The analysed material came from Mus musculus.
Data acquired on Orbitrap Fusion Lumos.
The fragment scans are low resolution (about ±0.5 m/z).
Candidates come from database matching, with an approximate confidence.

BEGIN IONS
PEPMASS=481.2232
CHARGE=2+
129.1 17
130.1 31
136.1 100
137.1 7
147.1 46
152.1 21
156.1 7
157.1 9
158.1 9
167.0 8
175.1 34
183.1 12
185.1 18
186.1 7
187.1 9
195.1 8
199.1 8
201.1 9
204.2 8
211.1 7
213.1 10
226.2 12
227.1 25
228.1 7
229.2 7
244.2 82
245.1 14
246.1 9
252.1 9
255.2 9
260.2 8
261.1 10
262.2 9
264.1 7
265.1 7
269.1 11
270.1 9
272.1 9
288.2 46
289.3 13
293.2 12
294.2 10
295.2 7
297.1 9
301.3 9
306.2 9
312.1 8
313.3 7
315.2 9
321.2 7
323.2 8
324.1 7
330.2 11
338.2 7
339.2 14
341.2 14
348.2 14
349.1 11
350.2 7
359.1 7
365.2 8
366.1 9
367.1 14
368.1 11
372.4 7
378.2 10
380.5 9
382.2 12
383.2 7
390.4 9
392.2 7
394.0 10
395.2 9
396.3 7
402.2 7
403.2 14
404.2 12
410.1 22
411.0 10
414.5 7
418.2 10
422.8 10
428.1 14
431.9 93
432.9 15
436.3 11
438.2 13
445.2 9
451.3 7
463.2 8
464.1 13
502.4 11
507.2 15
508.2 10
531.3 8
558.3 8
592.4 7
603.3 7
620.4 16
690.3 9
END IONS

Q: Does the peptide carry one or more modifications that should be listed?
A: Yes (phosphorylation on S6).

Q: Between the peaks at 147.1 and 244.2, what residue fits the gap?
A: Difference 97.1, in line with proline (P) (residue mass 97.1).

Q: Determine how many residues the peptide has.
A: Its length is 8 residues.

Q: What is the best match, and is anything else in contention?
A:
1. IDQPPS[Phospho]PK: 99%

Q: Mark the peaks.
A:
m/z 129.1: y1-H2O
m/z 130.1: y1-NH3
m/z 147.1: y1
m/z 201.1: a2
m/z 211.1: b2-H2O
m/z 226.2: y2-H2O
m/z 229.2: b2
m/z 244.2: y2
m/z 339.2: b3-H2O
m/z 431.9: prec-H3PO4²⁺
m/z 507.2: y5-H3PO4
m/z 620.4: b6-H3PO4